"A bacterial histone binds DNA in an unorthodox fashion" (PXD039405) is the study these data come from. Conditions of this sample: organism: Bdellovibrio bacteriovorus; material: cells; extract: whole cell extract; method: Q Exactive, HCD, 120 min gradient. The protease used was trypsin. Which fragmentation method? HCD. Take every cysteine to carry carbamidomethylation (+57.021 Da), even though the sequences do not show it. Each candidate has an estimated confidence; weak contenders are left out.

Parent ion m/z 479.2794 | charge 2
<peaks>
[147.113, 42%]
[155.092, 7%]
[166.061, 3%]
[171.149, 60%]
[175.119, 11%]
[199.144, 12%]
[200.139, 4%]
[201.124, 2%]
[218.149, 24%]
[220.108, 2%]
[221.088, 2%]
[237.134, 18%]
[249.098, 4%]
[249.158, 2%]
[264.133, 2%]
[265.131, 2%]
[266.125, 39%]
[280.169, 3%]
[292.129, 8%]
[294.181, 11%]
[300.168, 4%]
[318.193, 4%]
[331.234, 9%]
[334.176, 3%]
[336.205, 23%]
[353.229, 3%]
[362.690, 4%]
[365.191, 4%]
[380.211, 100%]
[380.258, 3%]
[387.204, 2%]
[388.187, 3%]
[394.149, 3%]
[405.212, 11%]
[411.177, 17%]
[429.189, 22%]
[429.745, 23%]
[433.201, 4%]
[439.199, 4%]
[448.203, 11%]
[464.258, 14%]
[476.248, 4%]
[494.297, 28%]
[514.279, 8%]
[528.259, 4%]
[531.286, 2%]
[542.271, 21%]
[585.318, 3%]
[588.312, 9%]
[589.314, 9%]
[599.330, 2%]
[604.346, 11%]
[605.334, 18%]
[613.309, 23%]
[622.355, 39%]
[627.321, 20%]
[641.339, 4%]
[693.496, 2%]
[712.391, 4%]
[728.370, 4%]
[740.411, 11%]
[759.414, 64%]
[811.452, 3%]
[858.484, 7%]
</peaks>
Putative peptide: VVHQYLAK
Probability: 99%
Monoisotopic mass: 956.5444 Da
Matched intensity: 77%
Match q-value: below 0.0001
Neutral mass: 956.544 Da
Order not fixed by the main ion series: none
Annotated peaks: 147.113 = y1 | 218.149 = y2 | 331.234 = y3 | 494.297 = y4 | 622.355 = y5 | 759.414 = y6 | 380.211 = y6^2 | 858.484 = y7 | 429.745 = y7^2 | 199.144 = b2 | 336.205 = b3 | 464.258 = b4 | 627.321 = b5 | 740.411 = b6 | 811.452 = b7 | 200.139 = y2-H2O | 201.124 = y2-NH3 | 605.334 = y5-NH3 | 318.193 = b3-H2O | 171.149 = a2 | 599.330 = a5 | 237.134 = VH internal | 264.133 = QY-CO internal | 266.125 = HQ internal | 292.129 = QY internal | 365.191 = VHQ internal | 405.212 = QYL internal | 429.189 = HQY internal | 476.248 = QYLA internal | 528.259 = VHQY internal | 542.271 = HQYL internal